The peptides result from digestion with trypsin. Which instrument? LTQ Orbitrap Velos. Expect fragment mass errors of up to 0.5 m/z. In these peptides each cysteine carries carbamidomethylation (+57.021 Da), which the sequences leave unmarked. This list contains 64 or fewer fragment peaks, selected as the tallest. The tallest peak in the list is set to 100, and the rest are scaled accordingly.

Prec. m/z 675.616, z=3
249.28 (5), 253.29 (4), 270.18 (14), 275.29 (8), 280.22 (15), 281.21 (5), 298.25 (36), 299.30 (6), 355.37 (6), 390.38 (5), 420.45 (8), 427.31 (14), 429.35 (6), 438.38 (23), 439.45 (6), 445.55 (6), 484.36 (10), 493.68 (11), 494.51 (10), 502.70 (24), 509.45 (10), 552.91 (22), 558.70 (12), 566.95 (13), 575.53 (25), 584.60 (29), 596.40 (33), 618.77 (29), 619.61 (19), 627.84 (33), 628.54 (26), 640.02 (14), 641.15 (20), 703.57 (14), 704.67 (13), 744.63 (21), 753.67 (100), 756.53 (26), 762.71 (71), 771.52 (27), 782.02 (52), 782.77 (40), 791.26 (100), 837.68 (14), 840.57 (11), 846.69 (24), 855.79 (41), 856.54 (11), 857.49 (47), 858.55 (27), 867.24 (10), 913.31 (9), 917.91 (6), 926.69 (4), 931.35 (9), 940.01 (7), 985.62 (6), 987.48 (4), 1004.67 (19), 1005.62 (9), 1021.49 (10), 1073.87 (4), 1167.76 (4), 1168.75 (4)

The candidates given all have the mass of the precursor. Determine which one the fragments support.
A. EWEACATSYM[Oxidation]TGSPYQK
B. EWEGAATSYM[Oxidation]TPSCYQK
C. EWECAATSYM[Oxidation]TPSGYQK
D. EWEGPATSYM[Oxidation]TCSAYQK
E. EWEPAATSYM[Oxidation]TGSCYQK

Answer: D
Series b and y, matched ions: 7 for A, 9 for B, 7 for C, 20 for D and 6 for E.

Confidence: 0.99
Labelled peaks:
y2 +QK: 275.29
y3 +Y: 438.38
y4 +A: 509.45
y5 +S: 596.40
y6 +C: 756.53
y7 +T: 857.49
y7++: 429.35
y8 +M[Oxidation]: 1004.67
y9 +Y: 1167.76
y9++: 584.60
y10++ +S: 627.84
y13++ +PAT: 762.71
y14++ +G: 791.26
y15++ +E: 855.79
b7: 771.52
b9 +SY: 1021.49
y8-NH3: 987.48
y9-H2O++: 575.53
y14-H2O++: 782.02
y15-H2O++: 846.69
b2-H2O: 298.25
b3-H2O: 427.31
b4-H2O: 484.36
b15-H2O++: 867.24
y7-NH3 or b8-H2O: 840.57
y3 isotope: 439.45
y8 isotope: 1005.62